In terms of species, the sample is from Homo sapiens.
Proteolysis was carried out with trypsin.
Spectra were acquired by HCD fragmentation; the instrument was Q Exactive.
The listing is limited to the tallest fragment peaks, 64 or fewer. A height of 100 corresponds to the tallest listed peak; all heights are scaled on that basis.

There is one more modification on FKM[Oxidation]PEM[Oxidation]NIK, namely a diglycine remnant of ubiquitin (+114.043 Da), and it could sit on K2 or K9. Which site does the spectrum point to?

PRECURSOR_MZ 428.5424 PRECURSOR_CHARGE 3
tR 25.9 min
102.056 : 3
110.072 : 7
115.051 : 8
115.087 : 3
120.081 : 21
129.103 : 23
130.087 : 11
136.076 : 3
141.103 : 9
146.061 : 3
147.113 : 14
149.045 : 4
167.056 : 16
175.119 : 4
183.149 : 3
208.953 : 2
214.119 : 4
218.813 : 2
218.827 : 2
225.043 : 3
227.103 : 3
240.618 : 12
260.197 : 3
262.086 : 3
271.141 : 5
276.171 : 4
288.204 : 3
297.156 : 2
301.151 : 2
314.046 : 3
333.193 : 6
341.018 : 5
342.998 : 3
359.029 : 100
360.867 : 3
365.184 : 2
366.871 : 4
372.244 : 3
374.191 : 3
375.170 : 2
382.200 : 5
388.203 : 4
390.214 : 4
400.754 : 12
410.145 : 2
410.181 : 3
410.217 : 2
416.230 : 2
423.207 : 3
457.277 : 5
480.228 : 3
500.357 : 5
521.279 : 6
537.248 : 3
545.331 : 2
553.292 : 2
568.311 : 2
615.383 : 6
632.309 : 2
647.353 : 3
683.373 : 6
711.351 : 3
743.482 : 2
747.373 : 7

y1 at 147.113, y4 at 521.279 and y6 at 747.373 will fit K2 but will not fit K9. The position is K2, as in FK[GG]M[Oxidation]PEM[Oxidation]NIK.

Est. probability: 99%
Fragment assignments: y1-H2O at 129.103, F immonium at 120.081, y1 at 147.113, y1-NH3 at 130.087, y6 at 747.373, y6-CH4SO at 683.373, y4 at 521.279, y4-CH4SO at 457.277, b2 at 390.214, E immonium at 102.056, y6++ at 374.191, y2 at 260.197, b3 at 537.248, y5-H2O at 632.309, y6-H2O++ at 365.184